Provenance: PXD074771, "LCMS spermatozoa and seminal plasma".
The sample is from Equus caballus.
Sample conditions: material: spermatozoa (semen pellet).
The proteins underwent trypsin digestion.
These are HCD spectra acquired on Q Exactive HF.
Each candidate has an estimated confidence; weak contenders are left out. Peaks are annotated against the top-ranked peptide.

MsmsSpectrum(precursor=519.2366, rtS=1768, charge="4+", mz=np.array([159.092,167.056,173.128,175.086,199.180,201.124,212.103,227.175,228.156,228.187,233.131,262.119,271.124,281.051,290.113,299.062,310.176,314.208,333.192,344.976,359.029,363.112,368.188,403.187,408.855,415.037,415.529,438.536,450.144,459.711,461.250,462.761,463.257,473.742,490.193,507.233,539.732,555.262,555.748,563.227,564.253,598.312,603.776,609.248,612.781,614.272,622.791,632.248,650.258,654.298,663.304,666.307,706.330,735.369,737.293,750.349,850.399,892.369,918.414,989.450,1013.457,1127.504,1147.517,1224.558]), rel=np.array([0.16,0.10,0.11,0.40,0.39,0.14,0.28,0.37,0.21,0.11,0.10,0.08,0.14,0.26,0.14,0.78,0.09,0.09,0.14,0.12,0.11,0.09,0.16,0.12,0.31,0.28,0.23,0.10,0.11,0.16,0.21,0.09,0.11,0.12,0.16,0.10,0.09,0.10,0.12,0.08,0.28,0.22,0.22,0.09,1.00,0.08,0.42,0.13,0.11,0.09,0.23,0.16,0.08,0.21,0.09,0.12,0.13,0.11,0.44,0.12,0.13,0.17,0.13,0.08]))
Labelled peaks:
* 333.192 = y(2)
* 461.250 = y(4)
* 598.312 = y(5)
* 735.369 = y(6)
* 368.188 = y(6)++
* 850.399 = y(7)
* 1013.457 = y(8)
* 507.233 = y(8)++
* 1127.504 = y(9)
* 564.253 = y(9)++
* 612.781 = y(10)++
* 408.855 = y(10)+++
* 663.304 = y(11)++
* 201.124 = b(2)
* 563.227 = b(4)
* 650.258 = b(5)
* 603.776 = y(10)-H2O++
* 654.298 = y(11)-H2O++
* 632.248 = b(5)-H2O
* 173.128 = a(2)
* 403.187 = HHGA internal
* 450.144 = SW(ox)C(cam) internal
* 490.193 = PNYD internal
* 159.092 = immonium W
Proposed sequence: ISW(ox)C(cam)SVTPNYDHHGAWK, 0.90
PTMs: oxidation on W3 and carbamidomethylation on C4 | Elemental formula: C93H128N26O27S | Monoisotopic mass: 2072.9163 Da | Cleavages seen: 12 of 16 | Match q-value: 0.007 | Order not shown by the fragments: I1-S2, W3-C4, G14-A15, W16-K17